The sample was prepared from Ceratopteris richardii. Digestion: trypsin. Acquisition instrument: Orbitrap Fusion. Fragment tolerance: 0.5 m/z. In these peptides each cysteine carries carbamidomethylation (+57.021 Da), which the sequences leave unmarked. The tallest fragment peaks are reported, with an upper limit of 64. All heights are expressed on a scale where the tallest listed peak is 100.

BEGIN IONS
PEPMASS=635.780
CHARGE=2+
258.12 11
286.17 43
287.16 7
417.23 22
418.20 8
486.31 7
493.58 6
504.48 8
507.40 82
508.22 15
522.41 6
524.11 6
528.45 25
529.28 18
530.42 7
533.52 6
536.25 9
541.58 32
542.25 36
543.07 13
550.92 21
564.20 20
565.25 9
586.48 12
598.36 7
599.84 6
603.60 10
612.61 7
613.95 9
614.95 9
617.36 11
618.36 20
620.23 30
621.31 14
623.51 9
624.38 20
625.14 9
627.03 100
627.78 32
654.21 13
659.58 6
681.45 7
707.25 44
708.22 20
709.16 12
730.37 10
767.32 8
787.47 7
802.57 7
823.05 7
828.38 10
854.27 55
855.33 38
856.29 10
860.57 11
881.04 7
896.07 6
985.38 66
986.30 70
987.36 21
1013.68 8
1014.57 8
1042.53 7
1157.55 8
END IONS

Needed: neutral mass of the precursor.
It comes to 1269.545 Da, via (m/z − 1.00728) × 2.

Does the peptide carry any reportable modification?
No, there is none to report.

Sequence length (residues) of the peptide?
Peptide length = 11 residues.

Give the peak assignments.
627.03 is p-H2O++; 985.38 is y9; 854.27 is y8; 707.25 is y7; 286.17 is b2; 855.33 is y8 M+1; 620.23 is y6; 417.23 is b3; 564.20 is b4; 621.31 is y6 M+1; 586.48 is y10++; 258.12 is a2; 536.25 is a4; 565.25 is b4 M+1; 418.20 is b3 M+1

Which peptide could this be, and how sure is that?
VWMFSGDTDGR, 99%